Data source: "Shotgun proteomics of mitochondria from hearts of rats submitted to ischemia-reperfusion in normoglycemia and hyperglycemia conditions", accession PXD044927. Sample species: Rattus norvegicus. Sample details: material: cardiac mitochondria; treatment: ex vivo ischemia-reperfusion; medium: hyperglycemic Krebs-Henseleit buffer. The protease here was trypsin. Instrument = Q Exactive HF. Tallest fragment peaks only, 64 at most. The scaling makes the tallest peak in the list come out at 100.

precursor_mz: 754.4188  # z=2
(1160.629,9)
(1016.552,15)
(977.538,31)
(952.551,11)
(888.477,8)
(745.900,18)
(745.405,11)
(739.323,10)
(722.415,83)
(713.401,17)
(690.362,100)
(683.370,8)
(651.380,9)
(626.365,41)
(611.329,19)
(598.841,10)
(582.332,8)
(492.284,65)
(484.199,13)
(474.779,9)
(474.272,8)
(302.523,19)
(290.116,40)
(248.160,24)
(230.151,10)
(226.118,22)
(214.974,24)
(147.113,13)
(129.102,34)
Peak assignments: y1 +K = 147.113; y2 +T = 248.160; y4 +PF = 492.284; y8 = 977.538; y11++ +M(ox)LK = 683.370; b3 +AAM(ox) = 290.116; b9 = 1016.552; y1-H2O = 129.102; y2-H2O = 230.151; y4-H2O = 474.272; y11-CH4SO++ = 651.380; b3-CH4SO = 226.118; b9-CH4SO = 952.551; prec-CH4SO++ = 722.415; prec-H2O++ = 745.405; prec-NH3++ = 745.900
Leading candidate: AAM(ox)LKDNKKPFTK
Confidence in the match: 0.99
PTMs: oxidation on M3; Chemical formula: C67H114N18O19S; Calculated monoisotopic mass: 1506.8228 Da; Precursor mass error: +0.1 ppm; Bonds covered: 6 of 12; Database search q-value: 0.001; From protein: Short-chain specific acyl-CoA dehydrogenase, mitochondrial (Acads, P15651); Position in protein: 331-343; Residues whose order the peaks leave open: L4-K5, D6-K9, P10-F11